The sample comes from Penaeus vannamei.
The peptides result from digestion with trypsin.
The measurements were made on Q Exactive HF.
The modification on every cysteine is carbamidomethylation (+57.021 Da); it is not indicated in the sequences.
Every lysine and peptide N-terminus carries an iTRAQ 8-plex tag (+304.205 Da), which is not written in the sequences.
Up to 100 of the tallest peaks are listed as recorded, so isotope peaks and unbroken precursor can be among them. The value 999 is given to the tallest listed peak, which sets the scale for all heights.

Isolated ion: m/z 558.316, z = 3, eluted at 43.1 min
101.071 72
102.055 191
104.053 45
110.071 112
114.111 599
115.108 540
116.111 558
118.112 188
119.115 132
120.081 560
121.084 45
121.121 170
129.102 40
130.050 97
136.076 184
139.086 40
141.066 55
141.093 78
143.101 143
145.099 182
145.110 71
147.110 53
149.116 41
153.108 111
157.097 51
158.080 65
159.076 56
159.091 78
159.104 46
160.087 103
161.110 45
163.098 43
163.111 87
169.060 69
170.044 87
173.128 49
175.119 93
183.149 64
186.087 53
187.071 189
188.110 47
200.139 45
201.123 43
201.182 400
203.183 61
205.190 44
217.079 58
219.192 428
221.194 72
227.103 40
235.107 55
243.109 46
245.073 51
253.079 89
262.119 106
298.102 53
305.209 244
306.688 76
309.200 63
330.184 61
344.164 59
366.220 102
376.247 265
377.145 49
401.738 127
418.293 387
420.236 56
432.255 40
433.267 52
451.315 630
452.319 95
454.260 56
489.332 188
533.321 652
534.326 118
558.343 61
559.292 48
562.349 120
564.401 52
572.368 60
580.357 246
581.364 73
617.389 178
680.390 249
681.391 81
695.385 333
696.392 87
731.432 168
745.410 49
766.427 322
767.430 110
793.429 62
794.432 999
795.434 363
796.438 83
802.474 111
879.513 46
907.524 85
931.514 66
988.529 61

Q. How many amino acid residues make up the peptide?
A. It contains 9 residues.

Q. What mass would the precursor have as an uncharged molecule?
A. 1671.926 Da. Working: subtract the proton mass 1.00728 from the m/z, then multiply by 3.

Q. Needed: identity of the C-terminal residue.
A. Residue: lysine (K).

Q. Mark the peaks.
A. 451.315 is y1 +K, 580.357 is y2 +E, 695.385 is y3 +D, 766.427 is y4 +A, 879.513 is y5 +I, 418.293 is b1 +L, 533.321 is b2 +D, 680.390 is b3 +F, 794.432 is b4 +N, 907.524 is b5 +I, 562.349 is y2-H2O, 377.145 is int. DFN, 102.055 is imm(E), 305.209 is cleaved tag, 114.111 is tag reporter, 115.108 is tag reporter, 116.111 is tag reporter, 118.112 is tag reporter, 119.115 is tag reporter, 121.121 is tag reporter, 452.319 is y1 isotope, 534.326 is b2 isotope, 581.364 is y2 isotope, 681.391 is b3 isotope, 696.392 is y3 isotope, 767.430 is y4 isotope, 795.434 is b4 isotope, 796.438 is b4 2nd isotope

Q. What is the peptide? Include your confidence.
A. LDFNIADEK (99%)